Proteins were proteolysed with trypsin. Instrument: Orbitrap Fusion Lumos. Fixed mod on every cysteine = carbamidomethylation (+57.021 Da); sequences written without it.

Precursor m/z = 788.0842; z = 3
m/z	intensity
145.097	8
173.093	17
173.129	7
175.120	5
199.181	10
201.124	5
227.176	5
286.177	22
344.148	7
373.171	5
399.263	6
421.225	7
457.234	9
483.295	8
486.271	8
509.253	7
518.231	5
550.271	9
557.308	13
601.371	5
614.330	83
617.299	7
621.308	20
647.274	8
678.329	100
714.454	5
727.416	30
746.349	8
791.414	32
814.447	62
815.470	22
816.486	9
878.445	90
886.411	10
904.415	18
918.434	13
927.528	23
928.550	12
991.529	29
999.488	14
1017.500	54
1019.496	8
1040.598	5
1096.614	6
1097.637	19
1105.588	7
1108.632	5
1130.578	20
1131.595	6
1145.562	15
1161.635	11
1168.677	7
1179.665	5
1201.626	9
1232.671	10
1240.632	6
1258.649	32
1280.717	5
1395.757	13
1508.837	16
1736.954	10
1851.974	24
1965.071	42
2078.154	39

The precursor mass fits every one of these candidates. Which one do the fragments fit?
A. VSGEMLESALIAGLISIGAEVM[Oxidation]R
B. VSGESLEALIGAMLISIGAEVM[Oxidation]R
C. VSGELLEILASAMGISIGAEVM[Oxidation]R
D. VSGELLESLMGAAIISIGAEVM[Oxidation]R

A - VSGEMLESALIAGLISIGAEVM[Oxidation]R.

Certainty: 99%
Peak assignments:
678.329 y6
878.445 y8
614.330 y6-CH4SO
814.447 y8-CH4SO
1017.500 b10
791.414 y7
1258.649 b13
727.416 y7-CH4SO
991.529 y9
927.528 y9-CH4SO
1130.578 b11
621.308 y5
1097.637 y11-CH4SO
904.415 b9
999.488 b10-H2O
557.308 y5-CH4SO
1161.635 y11
1232.671 y12
199.181 int. LI-CO
886.411 b9-H2O
1201.626 b12
550.271 y4
746.349 b7
486.271 y4-CH4SO
1168.677 y12-CH4SO
617.299 b6
421.225 y3
173.129 int. IS-CO
1240.632 b13-H2O
227.176 int. LI
175.120 y1
201.124 int. IS
373.171 b4